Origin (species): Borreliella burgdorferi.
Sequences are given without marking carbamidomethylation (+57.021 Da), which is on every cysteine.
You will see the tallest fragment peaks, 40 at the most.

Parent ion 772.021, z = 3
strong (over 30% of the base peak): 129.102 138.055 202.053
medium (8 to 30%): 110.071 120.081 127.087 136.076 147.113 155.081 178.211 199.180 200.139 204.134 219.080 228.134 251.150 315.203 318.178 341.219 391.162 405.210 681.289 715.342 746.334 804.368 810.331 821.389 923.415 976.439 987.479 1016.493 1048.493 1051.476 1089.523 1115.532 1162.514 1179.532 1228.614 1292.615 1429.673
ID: AM(ox)ENFYLHLQQLEM(ox)ESNGK
Probability: 99%
Other possibilities: nothing close
Modifications: oxidation on M2 and oxidation on M14
Molecular formula: C99H152N26O34S2
Theoretical neutral mass: 2313.0406 Da
Intensity explained: 60%
Stretches of unproven order: A1-M2, E3-L7, M14-E15
Fragment annotation: 110.071 [immonium H] | 120.081 [immonium F] | 129.102 [y1-H2O] | 136.076 [immonium Y] | 147.113 [y1] | 155.081 [b2-CH4SO] | 204.134 [y2] | 219.080 [b2] | 318.178 [y3] | 391.162 [internal ENF] | 405.210 [y4] | 681.289 [y6] | 715.342 [y12 2+] | 746.334 [y7-CH4SO] | 810.331 [y7] | 821.389 [b7-CH4SO] | 923.415 [y8] | 987.479 [y9-CH4SO] | 1016.493 [y17-CH4SO 2+] | 1048.493 [y17 2+] | 1051.476 [y9] | 1115.532 [y10-CH4SO] | 1162.514 [y10-NH3] | 1179.532 [y10] | 1228.614 [y11-CH4SO] | 1292.615 [y11] | 1429.673 [y12]